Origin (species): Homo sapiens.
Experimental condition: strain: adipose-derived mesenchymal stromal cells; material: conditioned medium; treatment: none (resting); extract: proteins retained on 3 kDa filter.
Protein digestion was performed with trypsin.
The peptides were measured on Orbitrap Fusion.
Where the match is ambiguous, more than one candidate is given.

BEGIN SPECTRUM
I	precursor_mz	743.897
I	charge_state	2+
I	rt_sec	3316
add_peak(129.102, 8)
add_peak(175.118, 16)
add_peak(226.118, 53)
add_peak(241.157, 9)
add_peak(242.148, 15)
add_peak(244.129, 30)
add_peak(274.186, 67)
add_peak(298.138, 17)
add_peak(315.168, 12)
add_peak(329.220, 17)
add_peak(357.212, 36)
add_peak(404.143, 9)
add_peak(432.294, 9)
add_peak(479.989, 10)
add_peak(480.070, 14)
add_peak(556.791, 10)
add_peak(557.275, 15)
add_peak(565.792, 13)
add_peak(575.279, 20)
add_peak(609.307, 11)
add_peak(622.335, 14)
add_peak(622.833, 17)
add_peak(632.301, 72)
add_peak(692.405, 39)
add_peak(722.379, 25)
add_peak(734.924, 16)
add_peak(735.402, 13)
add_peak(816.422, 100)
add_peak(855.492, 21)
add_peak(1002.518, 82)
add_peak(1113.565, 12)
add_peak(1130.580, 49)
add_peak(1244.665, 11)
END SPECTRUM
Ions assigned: y1 at 175.118, y2 at 274.186, y5 at 575.279, y6 at 632.301, y8 at 816.422, y9 at 1002.518, y10 at 1130.580, y10(2+) at 565.792, y11(2+) at 622.335, b3 at 244.129, b4 at 357.212, b8 at 855.492, y5-H2O at 557.275, y10-NH3 at 1113.565, y10-H2O(2+) at 556.791, b3-H2O at 226.118, a4 at 329.220, internal IQ at 242.148, internal QK(cm) at 315.168, y11(2+) iso1 at 622.833
Likeliest peptide: GSVIQK(cm)ALGGEDVR
Estimated confidence: 75%